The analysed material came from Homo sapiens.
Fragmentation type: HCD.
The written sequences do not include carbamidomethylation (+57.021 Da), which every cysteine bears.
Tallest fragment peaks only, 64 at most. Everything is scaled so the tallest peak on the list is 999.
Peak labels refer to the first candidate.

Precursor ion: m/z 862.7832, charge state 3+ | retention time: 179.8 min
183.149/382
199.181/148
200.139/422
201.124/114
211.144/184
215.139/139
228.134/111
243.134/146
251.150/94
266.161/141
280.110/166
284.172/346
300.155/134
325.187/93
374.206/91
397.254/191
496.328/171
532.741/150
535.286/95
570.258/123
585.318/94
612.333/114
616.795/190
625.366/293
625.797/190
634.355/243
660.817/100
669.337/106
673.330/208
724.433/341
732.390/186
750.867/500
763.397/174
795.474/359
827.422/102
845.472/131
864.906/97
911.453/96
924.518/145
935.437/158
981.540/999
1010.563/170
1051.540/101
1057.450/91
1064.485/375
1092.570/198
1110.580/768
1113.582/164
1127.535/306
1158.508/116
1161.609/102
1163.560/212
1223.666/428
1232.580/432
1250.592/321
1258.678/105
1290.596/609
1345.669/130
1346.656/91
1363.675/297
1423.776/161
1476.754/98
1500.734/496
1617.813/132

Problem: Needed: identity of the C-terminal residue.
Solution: K, lysine.

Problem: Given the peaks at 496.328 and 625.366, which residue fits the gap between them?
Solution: The spacing of 129.038 matches glutamate (E), whose residue mass is 129.043.

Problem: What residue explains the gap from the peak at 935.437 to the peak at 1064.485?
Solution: The residue mass of glutamate (E) is 129.043, which matches the gap of 129.048.

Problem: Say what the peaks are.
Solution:
| m/z | ion |
|---|---|
| 284.172 | y2 |
| 397.254 | y3 |
| 496.328 | y4 |
| 625.366 | y5 |
| 724.433 | y6 |
| 795.474 | y7 |
| 924.518 | y8 |
| 981.540 | y9 |
| 1110.580 | y10 |
| 1223.666 | y11 |
| 612.333 | y11^2 |
| 1423.776 | y13 |
| 200.139 | b2 |
| 535.286 | b5 |
| 634.355 | b6 |
| 763.397 | b7 |
| 935.437 | b9 |
| 1064.485 | b10 |
| 532.741 | b10^2 |
| 1163.560 | b11 |
| 1250.592 | b12 |
| 625.797 | b12^2 |
| 1363.675 | b13 |
| 1476.754 | b14 |
| 266.161 | y2-18 |
| 1092.570 | y10-18 |
| 1232.580 | b12-18 |
| 616.795 | b12-18^2 |
| 1345.669 | b13-18 |
| 1346.656 | b13-17 |
| 673.330 | b13-18^2 |
| 201.124 | internal SL |
| 215.139 | internal LE-28 |
| 243.134 | internal LE |
| 251.150 | internal IH |
| 300.155 | internal AVE |

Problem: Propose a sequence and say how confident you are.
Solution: KAYTAVEGDEVSLLEGEAVEVIHK 99%